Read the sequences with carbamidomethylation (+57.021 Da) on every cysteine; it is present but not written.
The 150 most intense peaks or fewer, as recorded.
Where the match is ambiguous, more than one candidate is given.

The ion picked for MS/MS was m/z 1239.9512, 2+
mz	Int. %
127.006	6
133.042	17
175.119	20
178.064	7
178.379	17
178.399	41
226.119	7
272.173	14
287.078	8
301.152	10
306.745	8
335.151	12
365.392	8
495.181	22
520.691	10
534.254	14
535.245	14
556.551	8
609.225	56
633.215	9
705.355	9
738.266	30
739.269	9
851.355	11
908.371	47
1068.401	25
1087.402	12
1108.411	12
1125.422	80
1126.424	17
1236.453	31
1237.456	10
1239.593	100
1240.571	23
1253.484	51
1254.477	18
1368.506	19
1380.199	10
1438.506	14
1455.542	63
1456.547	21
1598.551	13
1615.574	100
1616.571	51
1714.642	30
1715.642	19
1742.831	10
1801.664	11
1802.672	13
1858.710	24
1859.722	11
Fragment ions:
- 175.119: y1
- 335.151: y2
- 495.181: y3
- 609.225: y4
- 738.266: y5
- 851.355: y6
- 908.371: y7
- 1068.401: y8
- 1125.422: y9
- 1253.484: y10
- 1368.506: y11
- 1455.542: y12
- 1615.574: y13
- 1714.642: y14
- 1801.664: y15
- 1858.710: y16
- 301.152: b3
- 1108.411: y9-NH3
- 1236.453: y10-NH3
- 1438.506: y12-NH3
- 1598.551: y13-NH3
- 133.042: imm. C(cam)
- 739.269: y5 iso1
- 1126.424: y9 iso1
- 1237.456: y10-NH3 iso1
- 1254.477: y10 iso1
- 1456.547: y12 iso1
- 1616.571: y13 iso1
- 1715.642: y14 iso1
- 1802.672: y15 iso1
- 1859.722: y16 iso1
ID: VNSCCGSVCSDQGCGLENCCR
Posterior probability: 99%
Modifications: only the fixed ones
Chemical formula: C89H147N33O38S6
Calculated mass: 2477.8909 Da
Precursor error: -1.2 ppm
Cleavages seen: 17 of 20
Measured neutral mass: 2477.888 Da
Order not shown by the fragments: V1-S3

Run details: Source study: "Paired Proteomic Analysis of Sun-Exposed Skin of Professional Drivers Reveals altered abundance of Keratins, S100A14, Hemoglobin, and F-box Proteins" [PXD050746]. organism=Homo sapiens. Sample details: material: facial skin (microdermabrasion sample). Digestion enzyme: trypsin. MS instrument: Orbitrap Fusion Lumos | fragmentation: HCD.